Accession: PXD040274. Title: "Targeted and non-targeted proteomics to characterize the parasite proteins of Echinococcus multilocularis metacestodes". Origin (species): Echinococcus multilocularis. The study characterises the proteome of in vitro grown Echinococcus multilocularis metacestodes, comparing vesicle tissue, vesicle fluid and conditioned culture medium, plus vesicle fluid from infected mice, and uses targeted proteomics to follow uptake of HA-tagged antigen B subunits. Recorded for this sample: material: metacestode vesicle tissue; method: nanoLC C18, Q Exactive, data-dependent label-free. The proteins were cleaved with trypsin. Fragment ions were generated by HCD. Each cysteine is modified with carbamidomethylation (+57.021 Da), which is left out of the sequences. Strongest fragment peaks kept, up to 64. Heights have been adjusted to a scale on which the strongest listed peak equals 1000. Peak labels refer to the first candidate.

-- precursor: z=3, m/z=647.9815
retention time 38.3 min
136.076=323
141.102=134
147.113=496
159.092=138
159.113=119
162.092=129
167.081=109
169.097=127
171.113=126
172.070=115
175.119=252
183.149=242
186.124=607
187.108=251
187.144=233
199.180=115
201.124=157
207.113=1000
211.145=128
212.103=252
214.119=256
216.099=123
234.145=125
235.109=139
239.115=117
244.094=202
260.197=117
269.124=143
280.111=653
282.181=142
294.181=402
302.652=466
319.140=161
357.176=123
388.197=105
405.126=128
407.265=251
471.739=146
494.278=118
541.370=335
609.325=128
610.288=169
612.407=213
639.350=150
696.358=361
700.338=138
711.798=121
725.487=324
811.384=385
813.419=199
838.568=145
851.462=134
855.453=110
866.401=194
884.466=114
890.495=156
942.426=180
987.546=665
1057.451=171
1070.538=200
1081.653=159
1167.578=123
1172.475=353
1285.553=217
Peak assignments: 147.113 (y1), 183.149 (a2), 211.145 (b2), 269.124 (internal PNG), 294.181 (y2), 319.140 (internal NGF), 405.126 (internal DSSD), 407.265 (y3), 609.325 (y5), 610.288 (y16+++), 696.358 (y6), 811.384 (y7), 866.401 (y15++), 942.426 (y8), 1057.451 (y9), 1172.475 (y10), 1285.553 (y11)
Peptide call: LPNGFKIDDMDSSDLFK (0.99)
Elemental formula: C86H132N20O29S
Bond coverage: 12 of 16
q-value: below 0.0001
Taxon: Echinococcus multilocularis
Precursor neutral mass: 1940.923 Da
Order not fixed by the main ion series: N3-K6, S13-D14